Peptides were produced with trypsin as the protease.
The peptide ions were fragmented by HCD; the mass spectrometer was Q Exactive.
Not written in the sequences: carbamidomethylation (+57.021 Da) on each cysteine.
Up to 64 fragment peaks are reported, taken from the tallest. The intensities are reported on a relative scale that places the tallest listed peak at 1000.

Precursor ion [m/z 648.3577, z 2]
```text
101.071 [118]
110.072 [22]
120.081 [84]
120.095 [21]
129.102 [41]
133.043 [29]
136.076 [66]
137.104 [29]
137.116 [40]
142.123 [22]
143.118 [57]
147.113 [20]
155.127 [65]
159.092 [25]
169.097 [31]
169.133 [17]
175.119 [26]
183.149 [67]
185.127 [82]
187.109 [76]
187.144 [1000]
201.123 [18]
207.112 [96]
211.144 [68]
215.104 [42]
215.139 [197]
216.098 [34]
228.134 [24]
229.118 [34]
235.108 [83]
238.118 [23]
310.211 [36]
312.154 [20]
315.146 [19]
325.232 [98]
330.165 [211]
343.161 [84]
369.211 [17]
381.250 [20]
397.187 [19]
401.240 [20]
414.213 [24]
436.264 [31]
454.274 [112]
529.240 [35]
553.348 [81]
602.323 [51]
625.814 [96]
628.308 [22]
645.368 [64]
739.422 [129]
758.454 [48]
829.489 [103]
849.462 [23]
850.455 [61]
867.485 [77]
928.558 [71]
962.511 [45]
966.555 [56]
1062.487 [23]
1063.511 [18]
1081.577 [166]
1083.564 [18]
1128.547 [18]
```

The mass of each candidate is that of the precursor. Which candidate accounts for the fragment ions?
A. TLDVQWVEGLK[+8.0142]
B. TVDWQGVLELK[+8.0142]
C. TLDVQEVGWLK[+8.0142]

A
For the b and y ions, the match counts are 10 for A, 2 for B and 7 for C.

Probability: 99%
Fragment matches:
101.071  Imm-Q
137.116  y(1)-H2O
155.127  y(1)
159.092  Imm-W
187.109  int. DV-CO
187.144  a(2)
201.123  int. LD-CO
215.104  int. DV
215.139  b(2)
228.134  int. VQ
229.118  int. LD
312.154  b(3)-H2O
315.146  int. QW
325.232  y(3)
330.165  b(3)
343.161  int. DVQ
414.213  int. VQW
436.264  y(4)-H2O
454.274  y(4)
529.240  int. DVQW
553.348  y(5)
739.422  y(6)
849.462  y(7)-H2O
850.455  y(7)-NH3
867.485  y(7)
966.555  y(8)
1081.577  y(9)